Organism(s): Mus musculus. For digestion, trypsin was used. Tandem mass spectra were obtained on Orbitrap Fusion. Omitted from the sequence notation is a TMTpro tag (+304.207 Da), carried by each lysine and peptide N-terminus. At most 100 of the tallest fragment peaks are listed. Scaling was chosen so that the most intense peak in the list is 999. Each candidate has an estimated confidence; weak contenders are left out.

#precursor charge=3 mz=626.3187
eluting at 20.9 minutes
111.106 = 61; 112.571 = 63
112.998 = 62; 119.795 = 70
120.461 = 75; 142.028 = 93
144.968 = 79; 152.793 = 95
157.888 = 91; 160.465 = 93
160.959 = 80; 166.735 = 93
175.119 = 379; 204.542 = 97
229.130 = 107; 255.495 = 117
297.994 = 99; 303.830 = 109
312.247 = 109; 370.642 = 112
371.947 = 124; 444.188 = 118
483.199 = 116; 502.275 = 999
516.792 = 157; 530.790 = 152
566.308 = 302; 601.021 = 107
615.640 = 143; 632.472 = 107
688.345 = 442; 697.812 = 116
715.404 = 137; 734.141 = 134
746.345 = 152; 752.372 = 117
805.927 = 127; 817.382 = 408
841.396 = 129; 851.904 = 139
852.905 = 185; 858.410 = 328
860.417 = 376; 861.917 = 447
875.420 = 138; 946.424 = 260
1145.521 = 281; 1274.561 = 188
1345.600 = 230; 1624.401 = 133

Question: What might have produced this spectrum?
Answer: ARAEAQEAEDQQAR (secure, 99%)

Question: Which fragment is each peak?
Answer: 502.275 y4 | 688.345 b10++ | 817.382 y7 | 175.119 y1 | 566.308 b8++ | 1145.521 y10 | 946.424 y8 | 1345.600 y12 | 1274.561 y11 | 530.790 b7++ | 746.345 y6 | 715.404 b4-NH3 | 752.372 b11++ | 229.130 y2-NH3